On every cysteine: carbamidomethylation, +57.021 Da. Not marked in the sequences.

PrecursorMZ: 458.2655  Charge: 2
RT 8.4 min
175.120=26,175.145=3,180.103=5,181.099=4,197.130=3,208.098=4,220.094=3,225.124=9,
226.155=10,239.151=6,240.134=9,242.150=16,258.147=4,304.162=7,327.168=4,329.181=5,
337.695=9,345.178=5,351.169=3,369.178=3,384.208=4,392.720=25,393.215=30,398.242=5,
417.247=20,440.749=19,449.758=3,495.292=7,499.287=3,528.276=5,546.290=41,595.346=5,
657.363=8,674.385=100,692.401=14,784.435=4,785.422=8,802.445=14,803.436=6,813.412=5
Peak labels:
175.12 y1
304.16 y2
417.25 y3
546.29 y4
674.39 y5
337.70 y5(2+)
802.45 y6
242.15 b2
499.29 b4
528.28 y4-H2O
657.36 y5-NH3
329.18 y5-NH3(2+)
784.44 y6-H2O
785.42 y6-NH3
392.72 y6-H2O(2+)
393.22 y6-NH3(2+)
225.12 b2-NH3
595.35 b5-NH3
449.76 parent-NH3(2+)
240.13 int. KE-H2O
258.15 int. KE
ID: LQKEIER, probability 99%
Modifications: none; Matched intensity: 76%; Bond coverage: 6 of 6; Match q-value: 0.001; Measured neutral mass: 914.516 Da; Residues whose order the peaks leave open: none

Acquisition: Sample organism: Mustela nigripes. Semen pellets lysed in RIPA buffer with protease/phosphatase inhibitors; S-Trap tryptic digestion; C18 nanoLC (60 min) on Orbitrap Exploris 480, data-dependent top-30 HCD acquisition; label-free quantification with MSFragger/IonQuant. Experimental condition: material: semen (pooled by diet group); method: C18 nanoLC 60 min, Orbitrap Exploris 480, data-dependent acquisition. The peptides result from digestion with trypsin.